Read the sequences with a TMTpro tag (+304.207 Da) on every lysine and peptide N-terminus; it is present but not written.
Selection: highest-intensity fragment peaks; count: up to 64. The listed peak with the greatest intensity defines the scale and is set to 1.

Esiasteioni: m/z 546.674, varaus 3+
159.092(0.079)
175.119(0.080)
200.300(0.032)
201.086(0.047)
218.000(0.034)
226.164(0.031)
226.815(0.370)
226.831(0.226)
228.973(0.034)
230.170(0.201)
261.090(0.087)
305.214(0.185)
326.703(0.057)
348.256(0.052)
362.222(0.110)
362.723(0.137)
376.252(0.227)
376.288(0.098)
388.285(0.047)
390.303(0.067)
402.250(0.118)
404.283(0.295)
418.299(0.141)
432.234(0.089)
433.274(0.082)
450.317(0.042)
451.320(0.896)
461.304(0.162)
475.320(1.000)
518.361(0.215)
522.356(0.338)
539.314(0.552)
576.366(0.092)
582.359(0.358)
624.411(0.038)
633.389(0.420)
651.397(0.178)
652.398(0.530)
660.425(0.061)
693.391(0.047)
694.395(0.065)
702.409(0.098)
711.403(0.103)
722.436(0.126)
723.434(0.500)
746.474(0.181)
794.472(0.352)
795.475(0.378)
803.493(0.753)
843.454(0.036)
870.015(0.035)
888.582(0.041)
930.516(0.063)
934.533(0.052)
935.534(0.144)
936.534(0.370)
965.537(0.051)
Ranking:
1. GLTGLGLAEAK, probability 98%
Formula: C61[13C]14H130N14[15N]4O21 | Calculated mass: 1637.0009 Da | Matched intensity: 37% | Protein match: Large ribosomal subunit protein bL12 (rplL, Q6MJ06) | Protein's organism: Bdellovibrio bacteriovorus | Neutral mass: 1637.000 Da | Stretches of unproven order: G1-L2
Annotation: 475.320 -> b2, 451.320 -> y1, 803.493 -> b6, 633.389 -> b4, 522.356 -> y2, 305.214 -> tag ion, 746.474 -> b5, 651.397 -> y3, 722.436 -> y4, 576.366 -> b3, 226.164 -> y1^2

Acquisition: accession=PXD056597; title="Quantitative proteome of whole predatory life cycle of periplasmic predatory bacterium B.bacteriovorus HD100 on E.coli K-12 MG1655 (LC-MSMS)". The biological source of the sample is Bdellovibrio bacteriovorus HD100. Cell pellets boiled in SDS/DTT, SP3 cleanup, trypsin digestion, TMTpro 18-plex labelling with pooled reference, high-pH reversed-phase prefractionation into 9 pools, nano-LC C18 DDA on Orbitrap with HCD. Experimental condition: strain: HD100 and K-12 MG1655; material: cell pellet; genotype: wild type; medium: Ca/HEPES buffer. Proteins were digested with trypsin. Instrument of acquisition: Orbitrap Fusion Lumos.